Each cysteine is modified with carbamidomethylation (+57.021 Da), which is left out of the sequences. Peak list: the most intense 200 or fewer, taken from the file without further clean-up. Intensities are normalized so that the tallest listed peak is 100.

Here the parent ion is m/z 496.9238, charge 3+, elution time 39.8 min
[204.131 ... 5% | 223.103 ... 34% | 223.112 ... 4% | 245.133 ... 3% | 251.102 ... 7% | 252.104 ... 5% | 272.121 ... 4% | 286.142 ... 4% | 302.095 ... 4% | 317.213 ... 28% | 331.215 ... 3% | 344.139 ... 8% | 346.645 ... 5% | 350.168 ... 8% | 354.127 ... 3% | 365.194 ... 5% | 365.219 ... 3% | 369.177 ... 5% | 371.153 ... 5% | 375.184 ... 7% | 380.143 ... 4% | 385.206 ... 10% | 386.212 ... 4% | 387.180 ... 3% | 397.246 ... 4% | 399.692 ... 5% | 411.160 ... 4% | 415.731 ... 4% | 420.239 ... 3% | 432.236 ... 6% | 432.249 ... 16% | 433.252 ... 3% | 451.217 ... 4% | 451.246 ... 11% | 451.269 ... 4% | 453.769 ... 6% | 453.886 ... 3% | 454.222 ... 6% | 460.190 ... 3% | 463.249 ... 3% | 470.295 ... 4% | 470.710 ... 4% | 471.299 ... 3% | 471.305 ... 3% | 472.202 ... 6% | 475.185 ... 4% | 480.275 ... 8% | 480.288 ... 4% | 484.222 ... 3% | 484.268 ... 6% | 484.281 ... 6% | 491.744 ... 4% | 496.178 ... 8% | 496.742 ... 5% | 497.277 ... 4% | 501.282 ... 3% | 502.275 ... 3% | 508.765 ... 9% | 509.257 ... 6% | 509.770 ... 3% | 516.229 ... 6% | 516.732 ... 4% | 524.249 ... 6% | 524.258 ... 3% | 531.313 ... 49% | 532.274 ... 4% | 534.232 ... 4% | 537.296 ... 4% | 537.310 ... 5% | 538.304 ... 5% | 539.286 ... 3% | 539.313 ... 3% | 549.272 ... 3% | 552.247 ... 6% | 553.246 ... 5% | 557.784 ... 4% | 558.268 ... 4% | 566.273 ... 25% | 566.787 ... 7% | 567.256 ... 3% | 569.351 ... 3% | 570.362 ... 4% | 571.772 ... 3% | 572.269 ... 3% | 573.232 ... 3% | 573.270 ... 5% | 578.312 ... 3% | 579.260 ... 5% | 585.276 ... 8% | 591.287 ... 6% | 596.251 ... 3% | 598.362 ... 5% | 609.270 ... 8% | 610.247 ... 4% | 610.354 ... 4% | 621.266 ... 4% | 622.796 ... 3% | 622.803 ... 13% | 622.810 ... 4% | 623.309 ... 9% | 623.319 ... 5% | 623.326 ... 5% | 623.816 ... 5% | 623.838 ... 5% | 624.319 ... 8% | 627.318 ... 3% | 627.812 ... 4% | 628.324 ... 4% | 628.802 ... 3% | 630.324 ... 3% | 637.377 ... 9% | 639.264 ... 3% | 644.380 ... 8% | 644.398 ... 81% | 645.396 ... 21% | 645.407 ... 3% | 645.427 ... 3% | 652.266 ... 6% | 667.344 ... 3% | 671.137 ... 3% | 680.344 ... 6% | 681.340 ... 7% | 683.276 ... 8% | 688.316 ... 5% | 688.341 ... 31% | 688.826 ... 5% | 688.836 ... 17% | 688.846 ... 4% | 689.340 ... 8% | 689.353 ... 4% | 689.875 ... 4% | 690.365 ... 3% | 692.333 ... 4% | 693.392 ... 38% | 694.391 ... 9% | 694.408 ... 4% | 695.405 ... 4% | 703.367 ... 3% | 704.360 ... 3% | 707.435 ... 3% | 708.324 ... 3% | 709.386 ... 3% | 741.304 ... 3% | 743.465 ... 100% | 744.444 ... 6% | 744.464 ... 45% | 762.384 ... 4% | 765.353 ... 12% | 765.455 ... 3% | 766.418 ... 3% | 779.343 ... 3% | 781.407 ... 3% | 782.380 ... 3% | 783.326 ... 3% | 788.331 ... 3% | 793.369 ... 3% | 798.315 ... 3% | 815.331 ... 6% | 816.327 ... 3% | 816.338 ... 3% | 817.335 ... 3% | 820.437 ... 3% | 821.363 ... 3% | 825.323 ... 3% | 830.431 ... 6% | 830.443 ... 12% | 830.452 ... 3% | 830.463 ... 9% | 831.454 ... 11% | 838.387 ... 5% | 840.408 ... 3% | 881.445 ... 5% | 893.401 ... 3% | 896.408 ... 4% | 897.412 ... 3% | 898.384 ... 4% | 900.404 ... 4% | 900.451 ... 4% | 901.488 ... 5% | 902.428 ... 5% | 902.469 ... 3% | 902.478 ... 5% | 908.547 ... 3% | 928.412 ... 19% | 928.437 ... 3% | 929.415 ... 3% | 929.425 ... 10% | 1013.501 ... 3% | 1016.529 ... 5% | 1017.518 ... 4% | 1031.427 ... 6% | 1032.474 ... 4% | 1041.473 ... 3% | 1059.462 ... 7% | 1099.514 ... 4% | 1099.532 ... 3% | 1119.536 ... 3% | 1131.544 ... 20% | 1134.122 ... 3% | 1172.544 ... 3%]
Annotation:
204.131	y2
317.213	y3
480.288	y4
537.296	y5
693.392	y7
830.443	y8
415.731	y8^2+
901.488	y9
451.246	y9^2+
1016.529	y10
508.765	y10^2+
1131.544	y11
566.273	y11^2+
622.810	y12^2+
688.341	y13^2+
245.133	b2
1172.544	b11
463.249	y4-NH3
365.194	int(AHGV)
475.185	int(MIDD)
688.846	y13^2+ 13C
689.353	y13^2+ 13C2
694.391	y7 13C
Putative peptide: LMIDDAHGVGYLGK
Confidence: 0.99
Modifications: none
Theoretical neutral mass: 1487.7442 Da
Share of listed intensity explained: 17%
Stretches of unproven order: G8-V9, G13-K14
Probable co-eluting peptide: SYVLVDGIK/2 at m/z 497.28, with b2 251.102, b3 350.168, y5 531.313, y6 644.398, y7 743.465

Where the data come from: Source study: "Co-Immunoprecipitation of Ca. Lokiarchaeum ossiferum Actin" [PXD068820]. In terms of species, the sample is from Candidatus Lokiarchaeum ossiferum. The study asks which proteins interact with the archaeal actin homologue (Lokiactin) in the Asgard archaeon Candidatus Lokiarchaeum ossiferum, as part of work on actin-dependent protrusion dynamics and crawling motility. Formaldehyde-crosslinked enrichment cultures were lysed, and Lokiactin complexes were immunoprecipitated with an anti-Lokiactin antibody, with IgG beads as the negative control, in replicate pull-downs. The sample: material: formaldehyde-crosslinked cell lysate; treatment: anti-Lokiactin antibody pull-down; extract: immunoprecipitation, on-bead digest. Proteins were proteolysed with trypsin. Acquired on timsTOF HT.